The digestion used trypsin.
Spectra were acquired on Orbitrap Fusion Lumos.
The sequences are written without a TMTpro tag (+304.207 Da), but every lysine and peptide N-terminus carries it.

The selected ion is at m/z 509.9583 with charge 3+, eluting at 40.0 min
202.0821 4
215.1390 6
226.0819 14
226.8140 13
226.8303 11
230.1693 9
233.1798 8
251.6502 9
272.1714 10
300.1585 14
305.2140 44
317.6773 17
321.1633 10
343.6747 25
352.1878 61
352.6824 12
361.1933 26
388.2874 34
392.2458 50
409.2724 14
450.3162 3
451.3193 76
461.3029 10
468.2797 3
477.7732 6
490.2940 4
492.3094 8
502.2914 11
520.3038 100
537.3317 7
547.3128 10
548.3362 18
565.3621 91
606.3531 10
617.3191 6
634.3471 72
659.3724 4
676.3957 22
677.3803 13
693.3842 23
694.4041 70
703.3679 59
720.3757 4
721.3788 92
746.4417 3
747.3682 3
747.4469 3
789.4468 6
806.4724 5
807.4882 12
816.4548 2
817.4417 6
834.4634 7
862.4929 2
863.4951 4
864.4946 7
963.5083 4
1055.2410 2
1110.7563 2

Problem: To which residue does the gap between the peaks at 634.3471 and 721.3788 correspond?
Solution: The peaks are 87.0317 apart, matching serine (S) with residue mass 87.0320.

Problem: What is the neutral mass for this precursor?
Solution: 1526.853 Da. Working: subtract the proton mass 1.00728 from the m/z, then multiply by 3.

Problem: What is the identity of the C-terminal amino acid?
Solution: Lysine (K).

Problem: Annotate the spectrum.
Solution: {"internal-NS": 202.0821, "intact tag": 305.2140, "b1": 392.2458, "y1": 451.3193, "a2": 492.3094, "b2-H2O": 502.2914, "b2": 520.3038, "y2-NH3": 548.3362, "y2": 565.3621, "a3": 606.3531, "b3-NH3": 617.3191, "b3": 634.3471, "y3-H2O": 676.3957, "y3-NH3": 677.3803, "a4": 693.3842, "y3": 694.4041, "b4-H2O": 703.3679, "b4": 721.3788, "a5": 806.4724, "y4": 807.4882, "b5-H2O": 816.4548, "b5-NH3": 817.4417, "b5": 834.4634, "b6": 963.5083}

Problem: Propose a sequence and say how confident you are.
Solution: SQNSLENK
Confidence: 0.99

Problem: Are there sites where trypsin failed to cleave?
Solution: No missed sites.

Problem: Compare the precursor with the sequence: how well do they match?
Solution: Since the calculated m/z is 509.9589, the error works out to -1.2 ppm.

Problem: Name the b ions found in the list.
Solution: b1, b2, b3, b4, b5 and b6.

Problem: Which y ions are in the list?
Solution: y1, y2, y3 and y4.